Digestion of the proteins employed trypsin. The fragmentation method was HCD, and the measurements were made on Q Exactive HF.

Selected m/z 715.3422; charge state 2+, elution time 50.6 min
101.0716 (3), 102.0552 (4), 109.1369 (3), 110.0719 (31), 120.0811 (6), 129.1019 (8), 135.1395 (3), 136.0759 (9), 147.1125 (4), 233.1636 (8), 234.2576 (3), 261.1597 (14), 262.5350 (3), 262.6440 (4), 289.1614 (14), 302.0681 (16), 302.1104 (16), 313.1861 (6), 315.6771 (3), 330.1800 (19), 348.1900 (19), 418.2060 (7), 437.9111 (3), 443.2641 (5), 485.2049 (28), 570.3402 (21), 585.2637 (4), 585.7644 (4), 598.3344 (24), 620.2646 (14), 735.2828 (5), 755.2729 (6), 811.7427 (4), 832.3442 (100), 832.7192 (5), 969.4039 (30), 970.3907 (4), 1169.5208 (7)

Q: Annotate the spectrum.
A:
832.34	y7
110.07	imm(H)
969.40	y8
485.20	y8++
598.33	b5
570.34	a5
330.18	b3-H2O
348.19	b3
289.16	y2
620.26	y5
261.16	b2
233.16	a2
1169.52	y10
418.21	y3
120.08	imm(F)
443.26	b4-H2O
102.06	imm(E)
585.76	y10++ iso1
585.26	y10++

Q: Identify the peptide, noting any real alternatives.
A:
- FLSIHPDSDENR (99%)